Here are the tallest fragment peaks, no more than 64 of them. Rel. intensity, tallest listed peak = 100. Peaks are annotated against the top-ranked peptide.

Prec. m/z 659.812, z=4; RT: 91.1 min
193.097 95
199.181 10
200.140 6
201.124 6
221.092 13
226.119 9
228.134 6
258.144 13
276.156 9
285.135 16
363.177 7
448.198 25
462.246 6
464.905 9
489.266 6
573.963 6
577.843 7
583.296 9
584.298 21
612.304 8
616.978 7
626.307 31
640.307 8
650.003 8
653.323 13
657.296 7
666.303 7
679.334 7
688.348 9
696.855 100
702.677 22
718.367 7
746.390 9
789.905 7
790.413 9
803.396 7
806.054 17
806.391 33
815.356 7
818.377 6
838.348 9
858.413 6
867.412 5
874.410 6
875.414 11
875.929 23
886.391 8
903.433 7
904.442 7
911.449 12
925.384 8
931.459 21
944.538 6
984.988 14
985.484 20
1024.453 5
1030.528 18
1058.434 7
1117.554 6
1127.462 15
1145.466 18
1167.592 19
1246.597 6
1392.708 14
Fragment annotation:
276.156 y2
489.266 y4
803.396 y6
931.459 y7
1030.528 y8
1167.592 y9
584.298 y9^2
1392.708 y11
696.855 y11^2
464.905 y11^3
746.390 y12^2
789.905 y13^2
875.929 y15^2
911.449 y16^2
984.988 y17^2
702.677 y18^3
806.054 y20^3
221.092 b2
815.356 b6
886.391 b7
1058.434 b9
1145.466 b10
258.144 y2-H2O
688.348 y11-NH3^2
867.412 y15-NH3^2
1127.462 b10-H2O
193.097 a2
200.140 int VQ-CO
226.119 int PQ
228.134 int VQ
285.135 int FH
363.177 int PQH
448.198 int YFH
462.246 int VPQH
718.367 int PQHVQQ
790.413 y13^2 13C
806.391 y20^3 13C
985.484 y17^2 13C
Suggested sequence: GYYFHFAGDSVPQHVQQWNVEK
Confidence: 99%
Molecular formula: C123H166N32O34
Explained intensity: 75%
Protein match: Cell division control protein 73 (CDC73, Q06697)
Protein positions: 340-361
Taxon: Saccharomyces cerevisiae
Measured neutral mass: 2635.219 Da

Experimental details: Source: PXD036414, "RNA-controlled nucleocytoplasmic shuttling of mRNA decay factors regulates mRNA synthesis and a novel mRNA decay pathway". The sample was taken from Saccharomyces cerevisiae. The study asks how nucleocytoplasmic shuttling of the yeast mRNA decay factor Xrn1, imported by the karyopherin Kap120 through two nuclear localization sequences, controls mRNA synthesis and decay. Proteomics runs profile the interactome of FLAG-tagged Xrn1 purified from yeast. Sample details: treatment: anti-FLAG pull-down (bait Xrn1-FLAG); extract: SDS-PAGE in-gel tryptic digest. The digest was prepared with trypsin. For these measurements the instrument was Q Exactive and fragmentation was done by HCD.